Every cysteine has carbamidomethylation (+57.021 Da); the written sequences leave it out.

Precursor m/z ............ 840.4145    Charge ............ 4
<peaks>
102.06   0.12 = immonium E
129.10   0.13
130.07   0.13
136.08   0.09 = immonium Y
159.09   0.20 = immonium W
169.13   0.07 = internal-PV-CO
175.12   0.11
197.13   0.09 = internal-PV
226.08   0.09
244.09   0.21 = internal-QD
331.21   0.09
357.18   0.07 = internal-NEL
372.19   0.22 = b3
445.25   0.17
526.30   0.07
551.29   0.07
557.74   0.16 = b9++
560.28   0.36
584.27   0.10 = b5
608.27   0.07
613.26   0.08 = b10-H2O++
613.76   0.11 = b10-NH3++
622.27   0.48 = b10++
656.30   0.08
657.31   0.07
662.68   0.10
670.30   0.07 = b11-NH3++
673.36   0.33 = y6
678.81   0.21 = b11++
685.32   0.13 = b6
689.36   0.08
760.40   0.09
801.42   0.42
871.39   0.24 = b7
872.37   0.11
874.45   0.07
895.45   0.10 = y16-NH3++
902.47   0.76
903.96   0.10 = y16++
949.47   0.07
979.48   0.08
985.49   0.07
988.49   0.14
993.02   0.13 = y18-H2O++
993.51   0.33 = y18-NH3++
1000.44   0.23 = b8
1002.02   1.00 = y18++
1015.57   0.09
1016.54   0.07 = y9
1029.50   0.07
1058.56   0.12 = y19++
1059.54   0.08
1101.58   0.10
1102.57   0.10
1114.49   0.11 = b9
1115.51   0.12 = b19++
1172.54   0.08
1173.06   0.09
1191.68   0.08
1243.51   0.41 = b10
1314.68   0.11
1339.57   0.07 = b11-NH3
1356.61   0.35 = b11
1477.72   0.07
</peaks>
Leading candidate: KQDPDTWENELPVSKYANNLTQ(deam)LDNGVRI (favoured, 65%) / KQDPDTWENELPVSKYAN(deam)NLTQLDNGVRI (outside chance, 10%) / KQDPDTWENELPVSKYANN(deam)LTQLDNGVRI (outside chance, 10%)
The site of the modification is ambiguous.
Source protein: Ubiquitin carboxyl-terminal hydrolase 13 (USP13, Q92995)
Location: 176-204
Neutral mass: 3357.629 Da

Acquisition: The origin of the sample is Homo sapiens. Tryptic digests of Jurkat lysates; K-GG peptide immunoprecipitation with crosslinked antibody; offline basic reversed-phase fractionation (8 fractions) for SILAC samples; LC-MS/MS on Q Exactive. Sample details: strain: Jurkat; extract: K-GG peptide immunoprecipitation; method: SILAC triple labelling (light/medium/heavy), basic reversed-phase fractionation; fraction: basic reversed-phase fraction 2. Peptide fragmentation: HCD.